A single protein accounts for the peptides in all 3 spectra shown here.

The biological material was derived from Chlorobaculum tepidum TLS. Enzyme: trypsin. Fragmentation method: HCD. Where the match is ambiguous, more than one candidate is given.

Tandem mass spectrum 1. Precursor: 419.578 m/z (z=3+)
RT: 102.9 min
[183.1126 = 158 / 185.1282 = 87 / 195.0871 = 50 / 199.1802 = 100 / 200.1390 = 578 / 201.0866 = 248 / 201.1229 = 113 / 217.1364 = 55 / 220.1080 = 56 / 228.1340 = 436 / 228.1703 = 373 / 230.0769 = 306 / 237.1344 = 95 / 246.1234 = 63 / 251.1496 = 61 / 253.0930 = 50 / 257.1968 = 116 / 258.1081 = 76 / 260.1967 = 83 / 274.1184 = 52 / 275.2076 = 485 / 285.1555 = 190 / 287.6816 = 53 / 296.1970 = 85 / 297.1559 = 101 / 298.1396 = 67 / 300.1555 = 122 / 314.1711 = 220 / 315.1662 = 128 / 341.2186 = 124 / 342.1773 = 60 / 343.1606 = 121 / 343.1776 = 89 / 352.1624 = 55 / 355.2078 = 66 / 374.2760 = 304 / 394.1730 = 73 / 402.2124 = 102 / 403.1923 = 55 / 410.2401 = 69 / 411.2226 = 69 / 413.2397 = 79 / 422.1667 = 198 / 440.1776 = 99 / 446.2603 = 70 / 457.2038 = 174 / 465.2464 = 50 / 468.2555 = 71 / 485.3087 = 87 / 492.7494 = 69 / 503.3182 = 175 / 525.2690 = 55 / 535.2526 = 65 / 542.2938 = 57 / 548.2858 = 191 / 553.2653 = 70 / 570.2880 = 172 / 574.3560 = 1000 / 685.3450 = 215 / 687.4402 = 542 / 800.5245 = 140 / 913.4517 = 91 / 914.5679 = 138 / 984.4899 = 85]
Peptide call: DGGINLIAEVKK (confidence 99%)
Interpreted peaks:
275.2076 y2
374.2760 y3
503.3182 y4
574.3560 y5
287.6816 y5++
687.4402 y6
800.5245 y7
914.5679 y8
230.0769 b3
343.1606 b4
457.2038 b5
570.2880 b6
257.1968 y2-H2O
485.3087 y4-H2O
440.1776 b5-NH3
553.2653 b6-NH3
315.1662 a4
542.2938 a6
228.1340 GGI internal
285.1555 GIN internal
300.1555 AEV internal
314.1711 IAE internal
341.2186 INL internal
342.1773 GGIN internal
413.2397 IAEV internal
Probable co-eluting peptide: MAAADLHELMR (3+), giving y4 548.2858, y5 685.3450, y7 913.4517, y8 984.4899

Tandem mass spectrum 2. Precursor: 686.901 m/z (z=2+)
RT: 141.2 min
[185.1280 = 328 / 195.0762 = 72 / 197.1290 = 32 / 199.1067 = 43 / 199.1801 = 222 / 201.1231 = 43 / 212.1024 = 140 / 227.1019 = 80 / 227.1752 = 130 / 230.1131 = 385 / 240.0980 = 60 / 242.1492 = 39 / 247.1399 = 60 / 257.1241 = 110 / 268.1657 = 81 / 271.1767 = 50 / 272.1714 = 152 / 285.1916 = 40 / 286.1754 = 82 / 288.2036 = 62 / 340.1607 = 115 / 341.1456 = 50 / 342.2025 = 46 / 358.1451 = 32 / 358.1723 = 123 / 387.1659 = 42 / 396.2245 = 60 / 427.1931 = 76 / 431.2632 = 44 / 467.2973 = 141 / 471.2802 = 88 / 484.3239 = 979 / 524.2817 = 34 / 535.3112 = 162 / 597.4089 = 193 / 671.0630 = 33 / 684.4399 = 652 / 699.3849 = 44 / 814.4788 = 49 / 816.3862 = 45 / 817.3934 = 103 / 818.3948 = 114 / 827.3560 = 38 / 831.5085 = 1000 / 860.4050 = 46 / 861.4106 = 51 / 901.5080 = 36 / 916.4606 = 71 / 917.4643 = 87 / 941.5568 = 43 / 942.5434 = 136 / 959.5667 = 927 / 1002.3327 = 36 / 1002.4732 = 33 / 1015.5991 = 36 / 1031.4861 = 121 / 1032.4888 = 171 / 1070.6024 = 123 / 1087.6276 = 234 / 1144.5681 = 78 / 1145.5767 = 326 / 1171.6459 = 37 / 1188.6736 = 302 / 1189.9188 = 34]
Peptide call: AITQQFSIPVLR (confidence 99%)
Interpreted peaks:
288.2036 y2
484.3239 y4
597.4089 y5
684.4399 y6
831.5085 y7
959.5667 y8
1087.6276 y9
1188.6736 y10
185.1280 b2
286.1754 b3
271.1767 y2-NH3
467.2973 y4-NH3
814.4788 y7-NH3
941.5568 y8-H2O
942.5434 y8-NH3
471.2802 y8-H2O++
1070.6024 y9-NH3
535.3112 y9-H2O++
1171.6459 y10-NH3
268.1657 b3-H2O
396.2245 b4-H2O
524.2817 b5-H2O
197.1290 PV internal
201.1231 SI internal
212.1024 TQ-H2O internal
230.1131 TQ internal
257.1241 QQ internal
340.1607 TQQ-H2O internal
358.1723 TQQ internal

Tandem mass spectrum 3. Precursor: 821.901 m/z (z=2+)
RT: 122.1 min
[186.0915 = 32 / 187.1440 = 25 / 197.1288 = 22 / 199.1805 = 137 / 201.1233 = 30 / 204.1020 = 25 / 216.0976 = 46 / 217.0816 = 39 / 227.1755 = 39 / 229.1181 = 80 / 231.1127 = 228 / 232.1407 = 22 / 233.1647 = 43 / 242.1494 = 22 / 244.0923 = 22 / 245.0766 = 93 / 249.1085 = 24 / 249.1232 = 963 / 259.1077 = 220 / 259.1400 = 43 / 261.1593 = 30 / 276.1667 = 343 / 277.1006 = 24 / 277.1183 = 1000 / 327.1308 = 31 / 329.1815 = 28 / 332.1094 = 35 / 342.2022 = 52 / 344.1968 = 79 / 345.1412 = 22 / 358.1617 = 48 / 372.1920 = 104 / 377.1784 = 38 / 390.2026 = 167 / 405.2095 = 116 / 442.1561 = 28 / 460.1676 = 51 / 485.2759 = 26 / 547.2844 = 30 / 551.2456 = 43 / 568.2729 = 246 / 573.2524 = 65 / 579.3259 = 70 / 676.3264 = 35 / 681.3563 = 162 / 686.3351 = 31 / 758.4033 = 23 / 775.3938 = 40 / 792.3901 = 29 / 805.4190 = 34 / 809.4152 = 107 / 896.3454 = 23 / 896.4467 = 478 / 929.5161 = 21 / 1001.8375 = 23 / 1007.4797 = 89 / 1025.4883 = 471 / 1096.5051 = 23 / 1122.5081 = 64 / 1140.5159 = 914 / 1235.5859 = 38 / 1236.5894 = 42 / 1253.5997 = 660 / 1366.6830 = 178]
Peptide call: EFIIDESQIYETR (confidence 99%)
Interpreted peaks:
276.1667 y2
405.2095 y3
568.2729 y4
681.3563 y5
809.4152 y6
896.4467 y7
1025.4883 y8
1140.5159 y9
1253.5997 y10
1366.6830 y11
277.1183 b2
390.2026 b3
259.1400 y2-NH3
551.2456 y4-NH3
792.3901 y6-NH3
1007.4797 y8-H2O
1122.5081 y9-H2O
1235.5859 y10-H2O
259.1077 b2-H2O
372.1920 b3-H2O
485.2759 b4-H2O
249.1232 a2
199.1805 II-CO internal
201.1233 ID-CO internal
216.0976 SQ internal
217.0816 ES internal
227.1755 II internal
229.1181 ID internal
233.1647 FI-CO internal
242.1494 QI internal
245.0766 DE internal
261.1593 FI internal
327.1308 ESQ-H2O internal
329.1815 SQI internal
332.1094 DES internal
342.2022 IID internal
345.1412 ESQ internal
358.1617 IDE internal
460.1676 DESQ internal
1236.5894 y10-H2O isotope
Probable co-eluting peptide: GADVM[+15.9949]LRPLSDGSGWQVEAVSDR (3+), giving b3 244.0923, y3 377.1784, y5 547.2844, y6 676.3264, y7 775.3938

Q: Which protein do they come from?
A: Indole-3-glycerol phosphate synthase (trpC, Q8KBW1).

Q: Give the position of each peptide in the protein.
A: DGGINLIAEVKK (48-59), AITQQFSIPVLR (106-117), EFIIDESQIYETR (119-131).

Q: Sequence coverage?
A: Coverage = 37/256 residues = 14%.